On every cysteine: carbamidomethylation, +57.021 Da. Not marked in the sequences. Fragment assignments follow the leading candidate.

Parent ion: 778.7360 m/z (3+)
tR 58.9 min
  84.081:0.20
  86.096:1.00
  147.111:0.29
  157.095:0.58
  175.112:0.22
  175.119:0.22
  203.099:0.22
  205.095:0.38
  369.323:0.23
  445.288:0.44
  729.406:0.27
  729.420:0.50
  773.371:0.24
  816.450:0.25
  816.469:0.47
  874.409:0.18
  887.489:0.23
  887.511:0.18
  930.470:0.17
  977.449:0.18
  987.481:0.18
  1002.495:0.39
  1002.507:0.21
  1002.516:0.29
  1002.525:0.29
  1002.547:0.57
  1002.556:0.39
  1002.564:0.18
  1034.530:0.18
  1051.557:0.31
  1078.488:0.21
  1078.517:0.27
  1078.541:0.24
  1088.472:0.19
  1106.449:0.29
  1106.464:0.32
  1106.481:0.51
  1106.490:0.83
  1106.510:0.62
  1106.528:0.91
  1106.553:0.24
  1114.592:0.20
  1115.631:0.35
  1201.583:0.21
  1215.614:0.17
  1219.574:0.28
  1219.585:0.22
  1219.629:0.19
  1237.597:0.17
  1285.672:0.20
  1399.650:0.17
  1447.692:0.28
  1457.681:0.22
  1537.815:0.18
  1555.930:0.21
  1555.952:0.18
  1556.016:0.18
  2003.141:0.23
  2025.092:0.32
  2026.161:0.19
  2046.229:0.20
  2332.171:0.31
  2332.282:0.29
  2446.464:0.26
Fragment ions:
ion	m/z
y1 +K	147.111
y8	729.420
y9 +S	816.450
y10 +A	887.489
y11 +D	1002.525
y20²⁺	1051.557
b8	977.449
b9 +E	1106.490
b10 +L	1219.585
b12 +LD	1447.692
b9-H2O	1088.472
b10-H2O	1201.583
K-NH3 immonium	84.081
L/I immonium	86.096
Putative IDs: {"TMTERLMNELLDASNGLGAAVK": "90%"}
Modified residues: none
Molecular formula: C97H168N28O34S2
Calculated monoisotopic mass: 2333.1719 Da
Error: +6.1 ppm
Explained intensity: 26%
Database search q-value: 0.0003
Neutral mass: 2333.186 Da
Order taken from the database: T1-M2, T3-N8, N15-V21

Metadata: Sample source (organism): Streptomyces globisporus. The sample: strain: M1 (rhizosphere isolate); material: mycelium (intracellular proteins); time: 3 days; extract: tryptic/Lys-C peptides of TCA-precipitated protein. The protease here was trypsin. The spectra were recorded on TripleTOF 5600.